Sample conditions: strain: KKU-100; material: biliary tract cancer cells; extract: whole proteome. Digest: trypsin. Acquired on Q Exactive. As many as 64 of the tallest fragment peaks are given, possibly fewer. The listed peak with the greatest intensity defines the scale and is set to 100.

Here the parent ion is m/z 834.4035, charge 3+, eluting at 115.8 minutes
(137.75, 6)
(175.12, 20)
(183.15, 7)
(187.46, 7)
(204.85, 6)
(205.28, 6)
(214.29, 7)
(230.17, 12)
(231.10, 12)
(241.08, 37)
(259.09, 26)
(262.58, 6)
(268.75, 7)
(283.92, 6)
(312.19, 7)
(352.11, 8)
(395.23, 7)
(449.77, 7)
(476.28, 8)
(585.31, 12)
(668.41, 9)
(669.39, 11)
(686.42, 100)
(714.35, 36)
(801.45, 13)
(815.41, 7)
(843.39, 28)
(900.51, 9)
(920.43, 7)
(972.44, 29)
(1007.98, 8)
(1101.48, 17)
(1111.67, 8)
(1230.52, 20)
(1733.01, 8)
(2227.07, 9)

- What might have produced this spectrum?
  (tmt)-PEEEEEEEEELVDPLTTVR (confidence 99%)

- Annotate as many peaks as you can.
  686.42 = y6; 241.08 = int(EE-H2O); 714.35 = b4; 972.44 = b6; 843.39 = b5; 259.09 = int(EE); 1230.52 = b8; 175.12 = y1; 1101.48 = b7; 801.45 = y7; 231.10 = int(EE-CO); 585.31 = b3; 230.17 = cleaved tag; 669.39 = y6-NH3; 900.51 = y8; 668.41 = y6-H2O; 476.28 = y4; 312.19 = int(PLT)